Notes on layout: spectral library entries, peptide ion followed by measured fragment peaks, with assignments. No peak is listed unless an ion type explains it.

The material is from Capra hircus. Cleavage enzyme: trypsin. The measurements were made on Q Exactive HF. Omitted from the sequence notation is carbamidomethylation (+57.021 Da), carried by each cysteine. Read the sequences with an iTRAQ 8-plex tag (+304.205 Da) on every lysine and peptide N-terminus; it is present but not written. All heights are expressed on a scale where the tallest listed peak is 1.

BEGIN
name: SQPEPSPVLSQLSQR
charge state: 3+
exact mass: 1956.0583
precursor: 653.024
# mz	RA	Annotation
101.0709	0.24	immonium Q
158.0924	0.15	y1-NH3
175.1190	0.61	y1
390.2100	0.16	y3
392.2383	0.27	b1
502.2874	0.26	b2-H2O
520.2981	1.00	b2
718.3869	0.61	y6
746.3934	0.41	b4
831.4678	0.57	y7
1027.5814	0.36	y9
1211.6816	0.31	y11
END
Reliability: 0.99